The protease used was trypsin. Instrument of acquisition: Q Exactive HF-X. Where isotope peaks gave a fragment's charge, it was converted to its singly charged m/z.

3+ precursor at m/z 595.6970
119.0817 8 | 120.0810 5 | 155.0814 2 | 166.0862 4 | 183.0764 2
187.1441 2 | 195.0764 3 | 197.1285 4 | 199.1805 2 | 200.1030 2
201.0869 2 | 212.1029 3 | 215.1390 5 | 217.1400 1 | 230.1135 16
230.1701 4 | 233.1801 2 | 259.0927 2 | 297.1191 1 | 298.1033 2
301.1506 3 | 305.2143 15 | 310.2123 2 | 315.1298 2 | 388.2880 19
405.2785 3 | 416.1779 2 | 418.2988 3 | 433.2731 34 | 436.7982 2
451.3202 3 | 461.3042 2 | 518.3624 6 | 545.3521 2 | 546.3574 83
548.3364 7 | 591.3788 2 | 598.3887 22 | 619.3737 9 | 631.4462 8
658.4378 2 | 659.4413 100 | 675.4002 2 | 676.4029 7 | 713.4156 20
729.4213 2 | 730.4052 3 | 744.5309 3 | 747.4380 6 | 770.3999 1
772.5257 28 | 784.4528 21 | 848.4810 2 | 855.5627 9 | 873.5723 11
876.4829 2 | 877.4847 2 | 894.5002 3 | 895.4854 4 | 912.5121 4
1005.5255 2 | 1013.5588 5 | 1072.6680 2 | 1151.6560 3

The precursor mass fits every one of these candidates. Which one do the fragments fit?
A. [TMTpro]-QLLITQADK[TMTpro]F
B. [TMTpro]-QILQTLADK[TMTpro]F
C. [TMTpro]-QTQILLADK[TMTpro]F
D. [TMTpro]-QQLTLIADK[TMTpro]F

A fits best.

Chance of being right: 99%
Fragment assignments: 659.4413: b3; 546.3574: b2; 433.2731: b1; 772.5257: b4; 598.3887: y2; 784.4528: y4; 713.4156: y3; 230.1135: int TQ; 305.2143: cleaved tag; 873.5723: b5; 619.3737: int ADK[TMTpro]; 855.5627: b5-18; 631.4462: a3; 548.3364: int DK[TMTpro]; 518.3624: a2; 215.1390: int IT; 1013.5588: y6; 120.0810: imm F; 197.1285: int IT-18; 895.4854: y5-17; 912.5121: y5; 166.0862: y1; 894.5002: y5-18; 301.1506: int TQA; 212.1029: int TQ-18; 744.5309: a4; 405.2785: a1; 416.1779: int TQAD; 200.1030: int QA; 187.1441: int IT-28; 315.1298: int QAD; 1072.6680: b7